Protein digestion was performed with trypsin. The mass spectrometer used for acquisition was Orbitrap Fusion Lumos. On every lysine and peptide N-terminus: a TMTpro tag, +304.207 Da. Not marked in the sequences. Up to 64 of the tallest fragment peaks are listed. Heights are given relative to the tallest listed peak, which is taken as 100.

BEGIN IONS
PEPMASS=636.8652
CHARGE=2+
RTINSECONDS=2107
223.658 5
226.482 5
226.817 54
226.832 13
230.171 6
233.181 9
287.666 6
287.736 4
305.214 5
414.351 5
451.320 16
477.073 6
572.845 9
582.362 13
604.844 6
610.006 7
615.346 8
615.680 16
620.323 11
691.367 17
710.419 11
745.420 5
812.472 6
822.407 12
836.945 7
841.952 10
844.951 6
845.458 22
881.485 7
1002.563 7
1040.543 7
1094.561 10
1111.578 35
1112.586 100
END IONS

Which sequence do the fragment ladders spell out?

The precursor ion (m/z 636.8652, charge 2+) has a neutral mass of 1271.716 Da.

We read the y series from the C-terminus, starting from water plus a proton (19.018):
y1 451.320: +432.302 = K(+304.21)
y2 582.362: +131.042 = M
y 710.419: +128.057 = a gap that could be Q, or A + G
y 881.485: +171.066 = a gap that could be G + N
Subtracting the last y ion from MH+: 391.24 = S with the terminal +304.21

The b series is read from the N-terminus and starts from a proton (1.007):
b 620.323: +619.316 = a gap that could be E + W, after taking off the terminal +304.21
b 691.367: +71.044 = A
b 822.407: +131.040 = M
Interval from the last b ion to the full peptide (MH+ less H2O): 432.31 = K(+304.21)

Across the two ladders, b 620.323 to the complement of y 710.419: 57.01 = G

Putting the steps together: S[gap 171.066]GAMK. This is not a full sequence.

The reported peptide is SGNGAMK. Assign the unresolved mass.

171.066: GN, 171.064 by calculation
The whole peptide comes to 1271.715 Da, against 1271.716 measured.

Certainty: 0.98
Explained peaks:
- cleaved tag, 305.214
- y1, 451.320
- y2, 582.362
- b4, 620.323
- b5, 691.367
- y4, 710.419
- b6, 822.407
- y6, 881.485